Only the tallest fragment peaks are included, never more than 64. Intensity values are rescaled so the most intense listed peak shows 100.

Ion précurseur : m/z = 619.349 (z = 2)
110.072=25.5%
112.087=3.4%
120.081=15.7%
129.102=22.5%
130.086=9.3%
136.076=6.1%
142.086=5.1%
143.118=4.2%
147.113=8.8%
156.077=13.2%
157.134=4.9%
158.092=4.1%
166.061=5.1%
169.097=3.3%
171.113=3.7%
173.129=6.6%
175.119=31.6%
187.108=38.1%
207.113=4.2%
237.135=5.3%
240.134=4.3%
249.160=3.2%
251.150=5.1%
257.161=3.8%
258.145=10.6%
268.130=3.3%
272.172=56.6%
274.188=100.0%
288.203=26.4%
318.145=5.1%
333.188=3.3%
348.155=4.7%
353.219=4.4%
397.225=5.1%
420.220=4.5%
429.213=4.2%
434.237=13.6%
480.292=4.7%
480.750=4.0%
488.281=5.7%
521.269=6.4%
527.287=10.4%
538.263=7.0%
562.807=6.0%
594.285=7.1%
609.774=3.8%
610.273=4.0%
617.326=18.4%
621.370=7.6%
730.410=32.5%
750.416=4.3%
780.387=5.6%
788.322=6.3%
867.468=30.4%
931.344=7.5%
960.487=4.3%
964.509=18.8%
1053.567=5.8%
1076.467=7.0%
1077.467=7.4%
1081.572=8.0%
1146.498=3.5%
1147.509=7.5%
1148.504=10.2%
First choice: LAK[Carboxymethyl]HLEVDVR
Reliability: 75%
Precursor neutral mass: 1236.683 Da
Peak assignments: y1 +R at 175.119, y2 +V at 274.188, y4 +VD at 488.281, y5 +E at 617.326, y6 +L at 730.410, y7 +H at 867.468, y7²⁺ at 434.237, y8 +K[Carboxymethyl] at 1053.567, y8²⁺ at 527.287, y9²⁺ +A at 562.807, b5 at 621.370, b6 +E at 750.416, b8 +VD at 964.509, y1-NH3 at 158.092, y2-NH3 at 257.161, b3-H2O at 353.219, a2 at 157.134, int. HL at 251.150, int. AK[Carboxymethyl] at 258.145, immonium H at 110.072, immonium R-NH3 at 112.087

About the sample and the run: Digestion: trypsin. Acquisition was done on Q Exactive HF-X.